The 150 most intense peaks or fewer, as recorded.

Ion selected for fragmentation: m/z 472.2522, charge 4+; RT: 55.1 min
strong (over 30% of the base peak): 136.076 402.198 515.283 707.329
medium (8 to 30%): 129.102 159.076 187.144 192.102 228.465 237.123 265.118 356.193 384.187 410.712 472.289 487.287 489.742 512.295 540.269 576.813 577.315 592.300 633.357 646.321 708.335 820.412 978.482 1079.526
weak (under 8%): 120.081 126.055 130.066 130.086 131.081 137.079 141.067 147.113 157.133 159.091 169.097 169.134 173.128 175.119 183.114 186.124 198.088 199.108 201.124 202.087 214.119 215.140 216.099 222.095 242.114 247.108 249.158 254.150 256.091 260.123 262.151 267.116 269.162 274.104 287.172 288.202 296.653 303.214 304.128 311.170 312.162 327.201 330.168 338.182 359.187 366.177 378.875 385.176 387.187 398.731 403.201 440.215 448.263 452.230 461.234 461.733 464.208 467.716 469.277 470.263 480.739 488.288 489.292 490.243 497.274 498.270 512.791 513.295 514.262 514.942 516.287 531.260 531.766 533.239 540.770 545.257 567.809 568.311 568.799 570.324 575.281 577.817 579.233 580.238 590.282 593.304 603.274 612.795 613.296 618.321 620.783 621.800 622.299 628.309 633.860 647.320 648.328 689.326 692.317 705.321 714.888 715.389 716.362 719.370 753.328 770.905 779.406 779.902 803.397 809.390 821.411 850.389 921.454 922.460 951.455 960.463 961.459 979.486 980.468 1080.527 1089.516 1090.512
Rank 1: QSLEYLEQVRQHLSR (prob. 99%)
Modifications: none; Precursor mass error: -0.5 ppm; Backbone bonds with an ion: 11 of 14; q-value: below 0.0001; Protein match: GTP-binding protein 4 (GTPBP4, Q9BZE4); Position in protein: 146-160; Measured neutral mass: 1884.980 Da
Peaks accounted for: y1+ +R 175.119; y2+ +S 262.151; y4+ +HL 512.295; y5+++ +Q 214.119; y6++ +R 398.731; y7++ +V 448.263; y9++ +EQ 576.813; y10++ +L 633.357; y11++ +Y 714.888; y12++ +E 779.406; b2+ +QS 216.099; y5-NH3++ 312.162; y9-H2O++ 567.809; y12-NH3++ 770.905; b2-H2O+ 198.088; b3-H2O+ 311.170; b4-H2O+ 440.215; b5-H2O+ 603.274; b6-H2O+ 716.362; int(SLE) 330.168; int(HLS) 338.182; int(LEQV) 470.263; imm Y 136.076; imm Y iso1 137.079; y4+ iso1 513.295; y9-H2O++ iso1 568.311; y9++ iso1 577.315; y9++ iso2 577.817; y10++ iso1 633.860; y11++ iso1 715.389; y12++ iso1 779.902
Apparently also in the isolation window: KGTDIMYTGTLDCWRK, 4+, precursor 472.73. Ions: y1+ 147.113; b2+ 186.124; b3+ 287.172; y2+ 303.214; b4+ 402.198; y3+ 489.292; b5+ 515.283; y4+ 592.300; b6+ 646.321; y5+ 707.329; b7+ 809.390; y6+ 820.412; y7+ 921.454; y8+ 978.482; y9+ 1079.526

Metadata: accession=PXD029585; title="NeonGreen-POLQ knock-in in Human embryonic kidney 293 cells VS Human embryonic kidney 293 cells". The sample was sourced from Homo sapiens. Recorded for this sample: strain: HEK-293T; material: nuclear extract; extract: mNeonGreen-Trap immunoprecipitation. The digesting enzyme was trypsin. The measurements used Orbitrap Exploris 480 as the mass spectrometer and HCD for fragmentation.